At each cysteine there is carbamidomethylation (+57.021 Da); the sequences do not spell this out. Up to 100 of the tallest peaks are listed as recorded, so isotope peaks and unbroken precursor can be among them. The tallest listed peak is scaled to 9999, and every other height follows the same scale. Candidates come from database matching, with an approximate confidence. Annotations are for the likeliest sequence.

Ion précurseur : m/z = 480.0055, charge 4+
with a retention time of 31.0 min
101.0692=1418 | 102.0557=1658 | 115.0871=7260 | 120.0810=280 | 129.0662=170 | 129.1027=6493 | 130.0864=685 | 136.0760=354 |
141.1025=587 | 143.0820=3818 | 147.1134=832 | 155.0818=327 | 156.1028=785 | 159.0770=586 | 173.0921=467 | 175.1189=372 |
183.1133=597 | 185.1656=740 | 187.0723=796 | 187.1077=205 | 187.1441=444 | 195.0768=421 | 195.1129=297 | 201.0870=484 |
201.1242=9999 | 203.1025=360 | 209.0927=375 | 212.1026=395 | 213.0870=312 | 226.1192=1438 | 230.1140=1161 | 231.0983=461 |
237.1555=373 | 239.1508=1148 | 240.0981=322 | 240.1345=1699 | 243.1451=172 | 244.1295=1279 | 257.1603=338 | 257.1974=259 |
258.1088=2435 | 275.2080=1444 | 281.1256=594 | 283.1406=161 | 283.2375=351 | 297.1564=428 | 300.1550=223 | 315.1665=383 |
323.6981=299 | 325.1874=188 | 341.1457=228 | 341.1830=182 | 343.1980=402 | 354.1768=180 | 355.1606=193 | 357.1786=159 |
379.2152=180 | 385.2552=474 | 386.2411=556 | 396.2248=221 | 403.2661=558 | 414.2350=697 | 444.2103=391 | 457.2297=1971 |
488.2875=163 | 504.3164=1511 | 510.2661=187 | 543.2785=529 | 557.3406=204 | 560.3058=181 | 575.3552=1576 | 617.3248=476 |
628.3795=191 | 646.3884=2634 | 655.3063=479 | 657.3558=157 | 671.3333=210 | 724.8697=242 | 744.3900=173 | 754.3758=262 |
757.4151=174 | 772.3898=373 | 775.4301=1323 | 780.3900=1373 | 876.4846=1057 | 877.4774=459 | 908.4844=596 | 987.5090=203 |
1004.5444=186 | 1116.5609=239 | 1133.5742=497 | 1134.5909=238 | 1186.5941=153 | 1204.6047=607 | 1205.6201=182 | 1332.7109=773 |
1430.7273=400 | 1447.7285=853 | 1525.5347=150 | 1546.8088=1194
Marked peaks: 147.1134 -> y1+, 275.2080 -> y2+, 403.2661 -> y3+, 504.3164 -> y4+, 575.3552 -> y5+, 646.3884 -> y6+, 323.6981 -> y6++, 775.4301 -> y7+, 876.4846 -> y8+, 1004.5444 -> y9+, 1133.5742 -> y10+, 1204.6047 -> y11+, 1332.7109 -> y12+, 1447.7285 -> y13+, 1546.8088 -> y14+, 143.0820 -> b2+, 258.1088 -> b3+, 457.2297 -> b9++, 129.1027 -> y1-H2O+, 130.0864 -> y1-NH3+, 257.1974 -> y2-H2O+, 385.2552 -> y3-H2O+, 386.2411 -> y3-NH3+, 557.3406 -> y5-H2O+, 628.3795 -> y6-H2O+, 757.4151 -> y7-H2O+, 379.2152 -> y7-H2O++, 987.5090 -> y9-NH3+, 1116.5609 -> y10-NH3+, 1186.5941 -> y11-H2O+, 1430.7273 -> y13-NH3+, 240.0981 -> b3-H2O+, 115.0871 -> a2+, 230.1140 -> a3+, 155.0818 -> internal AT-H2O, 159.0770 -> internal AD-CO, 173.0921 -> internal AT, 187.0723 -> internal AD, 201.0870 -> internal AE, 203.1025 -> internal TE-CO, 213.0870 -> internal TE-H2O, 231.0983 -> internal TE, 244.1295 -> internal DK, 257.1603 -> internal QK, 300.1550 -> internal ADI, 315.1665 -> internal DKA, 343.1980 -> internal VDK, 414.2350 -> internal VDKA, 444.2103 -> internal DKAE, 102.0557 -> imm. E
Peptide: AADIVDKAEQTEAATQKK, probability 99%
Modifications: none
Calculated monoisotopic mass: 1915.9851 Da
Intensity explained: 62%
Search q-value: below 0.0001
Protein match: Flagellar assembly protein FliH (HMPREF9195_02250, A0AA87TE16)
Residues: 119-136
Observed mass: 1915.993 Da
Residues whose order the peaks leave open: none
Probable co-eluting peptide: LTGEQKYEEALR, charge 3, m/z 479.59; its peaks: 175.1189 -> y1+, 617.3248 -> y5+, 657.3558 -> b6+, 780.3900 -> y6+, 908.4844 -> y7+

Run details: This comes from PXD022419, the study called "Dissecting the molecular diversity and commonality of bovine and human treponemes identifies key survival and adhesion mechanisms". The proteins had been digested by trypsin. Note that the instrument was Q Exactive.